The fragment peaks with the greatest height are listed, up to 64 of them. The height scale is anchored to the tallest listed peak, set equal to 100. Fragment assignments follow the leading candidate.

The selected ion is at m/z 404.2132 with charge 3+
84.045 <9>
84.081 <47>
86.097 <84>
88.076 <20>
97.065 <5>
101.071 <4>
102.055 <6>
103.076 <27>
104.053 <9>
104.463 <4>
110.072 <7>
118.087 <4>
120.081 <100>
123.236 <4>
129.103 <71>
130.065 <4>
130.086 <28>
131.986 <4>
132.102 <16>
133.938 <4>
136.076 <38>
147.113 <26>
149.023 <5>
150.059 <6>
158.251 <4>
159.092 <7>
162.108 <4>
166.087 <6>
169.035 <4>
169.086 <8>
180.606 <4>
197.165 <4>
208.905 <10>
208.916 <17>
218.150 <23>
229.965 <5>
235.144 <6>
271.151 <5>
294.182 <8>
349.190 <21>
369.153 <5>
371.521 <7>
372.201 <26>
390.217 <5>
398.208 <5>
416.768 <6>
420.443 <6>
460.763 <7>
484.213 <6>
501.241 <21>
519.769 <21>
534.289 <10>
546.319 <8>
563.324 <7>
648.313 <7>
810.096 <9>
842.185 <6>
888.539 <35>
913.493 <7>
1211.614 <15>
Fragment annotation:
120.081: immonium F
86.097: immonium L/I
129.103: y1-H2O
84.081: immonium K-NH3
130.086: y1-NH3
147.113: y1
372.201: b3
218.150: y2
349.190: y3
501.241: b4
84.045: immonium E-H2O
104.053: immonium M
648.313: b5
563.324: y5
484.213: b4-NH3
102.055: immonium E
398.208: prec-H2O+++
101.071: a1
Assignment: QRSEFTLMAK, 0.99
Formula: C52H87N15O16S; Calculated monoisotopic mass: 1209.6176 Da; Mass error: +0.1 ppm; Cleavages seen: 6 of 9; Protein match: Syntaxin-5 (STX5, Q13190); Residues: 90-99; Protein's organism: Homo sapiens; Precursor neutral mass: 1209.618 Da; Order not fixed by the main ion series: Q1-S3, T6-L7

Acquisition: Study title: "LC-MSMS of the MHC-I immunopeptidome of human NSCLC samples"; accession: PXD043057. Taxonomy: Homo sapiens. Experimental condition: material: lung tumor tissue; clinical group: non-small cell lung carcinoma; extract: MHC class I immunoprecipitation (W6/32), eluted peptides. These peptides were analyzed without prior protease digestion. Acquired on orbitrap.